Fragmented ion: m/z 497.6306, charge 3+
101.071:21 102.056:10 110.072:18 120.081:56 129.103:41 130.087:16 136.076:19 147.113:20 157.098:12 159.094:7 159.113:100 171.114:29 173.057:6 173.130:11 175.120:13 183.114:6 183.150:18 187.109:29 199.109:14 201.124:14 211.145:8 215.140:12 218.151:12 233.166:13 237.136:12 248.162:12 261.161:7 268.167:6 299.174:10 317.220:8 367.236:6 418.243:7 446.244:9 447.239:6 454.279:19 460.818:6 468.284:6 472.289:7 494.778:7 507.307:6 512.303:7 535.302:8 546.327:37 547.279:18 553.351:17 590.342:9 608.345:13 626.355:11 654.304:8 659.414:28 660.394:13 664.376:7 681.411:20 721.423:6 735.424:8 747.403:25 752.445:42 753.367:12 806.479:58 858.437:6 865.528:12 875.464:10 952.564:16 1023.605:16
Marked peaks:
159.11  y3++
752.45  y7
129.10  y1-H2O
171.11  a2
101.07  immonium Q
147.11  y1
681.41  y6
454.28  y4
183.15  internal PI-CO
110.07  immonium H
553.35  y5
130.09  y1-NH3
1023.61  y10
952.56  y9
199.11  b2
201.12  y2-NH3
608.35  b7-H2O
237.14  internal VH
157.10  internal GV
218.15  y2
865.53  y8
626.36  b7
299.17  internal AQV
735.42  y7-NH3
317.22  y3
211.15  internal PI
664.38  y6-NH3
512.30  y10++
721.42  b8-H2O
268.17  internal PIG
468.28  b5
367.24  internal PIGV
Suggested sequence: TPIGVASLAQVHVAK
Confidence in the match: 99%
Mods: none | Precursor error: +5.6 ppm | Cleavages seen: 11 of 14 | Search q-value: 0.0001 | Protein: ABC1 family protein MCP2 (MCP2, Q06567) | Location: 182-196

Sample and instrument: Taxonomy: Saccharomyces cerevisiae. The sample: material: mitochondria; genotype: fmp40 deletion; method: Orbitrap Exploris 480, DDA positive mode. The digesting enzyme was trypsin. These are HCD spectra.